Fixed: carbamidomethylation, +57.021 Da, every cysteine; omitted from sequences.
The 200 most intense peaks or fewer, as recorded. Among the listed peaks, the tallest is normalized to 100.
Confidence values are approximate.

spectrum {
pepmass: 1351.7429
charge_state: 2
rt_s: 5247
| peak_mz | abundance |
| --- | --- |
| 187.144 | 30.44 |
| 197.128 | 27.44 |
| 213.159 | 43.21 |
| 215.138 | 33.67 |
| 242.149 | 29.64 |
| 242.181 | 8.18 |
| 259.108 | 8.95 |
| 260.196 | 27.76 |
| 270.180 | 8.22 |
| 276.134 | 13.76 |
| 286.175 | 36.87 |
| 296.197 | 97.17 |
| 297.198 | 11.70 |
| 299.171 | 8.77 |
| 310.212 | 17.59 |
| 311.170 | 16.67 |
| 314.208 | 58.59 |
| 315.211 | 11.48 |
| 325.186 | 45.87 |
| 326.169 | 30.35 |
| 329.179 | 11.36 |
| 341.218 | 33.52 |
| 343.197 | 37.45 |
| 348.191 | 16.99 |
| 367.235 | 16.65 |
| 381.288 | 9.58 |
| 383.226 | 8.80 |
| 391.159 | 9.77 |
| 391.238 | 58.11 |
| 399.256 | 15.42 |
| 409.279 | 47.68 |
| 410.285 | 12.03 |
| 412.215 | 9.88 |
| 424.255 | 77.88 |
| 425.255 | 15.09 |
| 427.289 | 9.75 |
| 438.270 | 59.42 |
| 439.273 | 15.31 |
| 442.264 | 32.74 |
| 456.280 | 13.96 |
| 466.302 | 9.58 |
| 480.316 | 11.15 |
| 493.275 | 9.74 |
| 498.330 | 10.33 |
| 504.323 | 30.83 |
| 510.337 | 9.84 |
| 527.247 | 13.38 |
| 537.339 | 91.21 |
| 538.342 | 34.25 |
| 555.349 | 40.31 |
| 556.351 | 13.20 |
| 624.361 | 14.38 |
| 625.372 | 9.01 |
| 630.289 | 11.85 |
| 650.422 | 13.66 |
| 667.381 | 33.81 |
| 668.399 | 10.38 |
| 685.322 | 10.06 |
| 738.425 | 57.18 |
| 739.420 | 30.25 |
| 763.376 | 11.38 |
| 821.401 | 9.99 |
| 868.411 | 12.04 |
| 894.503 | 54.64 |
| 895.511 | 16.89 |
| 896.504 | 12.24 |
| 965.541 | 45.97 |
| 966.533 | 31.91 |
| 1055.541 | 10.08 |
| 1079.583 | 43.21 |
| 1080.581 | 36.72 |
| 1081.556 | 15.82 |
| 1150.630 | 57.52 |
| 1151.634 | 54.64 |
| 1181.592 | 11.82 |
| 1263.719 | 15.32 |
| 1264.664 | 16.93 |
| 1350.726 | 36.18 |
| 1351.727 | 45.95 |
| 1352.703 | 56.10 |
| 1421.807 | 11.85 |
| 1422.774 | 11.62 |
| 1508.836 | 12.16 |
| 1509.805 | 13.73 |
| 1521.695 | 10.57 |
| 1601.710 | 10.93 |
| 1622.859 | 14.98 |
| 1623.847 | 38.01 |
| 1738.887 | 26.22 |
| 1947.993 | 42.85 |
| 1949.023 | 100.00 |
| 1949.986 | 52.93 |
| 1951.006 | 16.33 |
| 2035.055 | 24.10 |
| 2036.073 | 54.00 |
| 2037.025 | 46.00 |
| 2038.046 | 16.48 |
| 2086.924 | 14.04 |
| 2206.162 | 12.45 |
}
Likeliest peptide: VITIAGISPLDNSASLANAGVAYIMLK, 0.99
Modified residues: none | Molecular formula: C121H204N30O37S | Bonds covered: 20 of 26 | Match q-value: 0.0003 | Neutral mass: 2701.471 Da | Order not shown by the fragments: V1-I2, P9-D11, A14-S15, G20-V21, L26-K27
Ions assigned: b3-18 at 296.197; b6-18 at 537.339; b3 at 314.208; y3 at 391.238; y11 at 1150.630; y6 at 738.425; y8 at 894.503; y11 iso1 at 1151.634; b22 at 2036.073; b4-18 at 409.279; y9 at 965.541; b2 at 213.159; y10 at 1079.583; y19 at 1947.993; b6 at 555.349; TIAG internal at 343.197; TIA internal at 286.175; y10 iso1 at 1080.581; b6-18 iso1 at 538.342; y5 at 667.381; IT internal at 215.138; y4 at 504.323; IT-28 internal at 187.144; PLD internal at 326.169; IAG internal at 242.149; y2 at 260.196; IT-18 internal at 197.128; y20 at 2035.055; AYI internal at 348.191; b13-17 at 1264.664; y8 iso1 at 895.511; y12 at 1263.719; y16 at 1622.859; b7-18 at 650.422; PLDNS internal at 527.247; b6 iso1 at 556.351; y15 at 1508.836; b4-18 iso1 at 410.285; y14 at 1421.807; b3-18 iso1 at 297.198; b15-17 at 1422.774; b3 iso1 at 315.211; b5-18 at 480.316; b5 at 498.330; b4 at 427.289; LAN internal at 299.171

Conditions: Source species: Hyphomicrobium sp. MC8b. Proteins were proteolysed with trypsin. The experiment used Q Exactive HF as its mass spectrometer.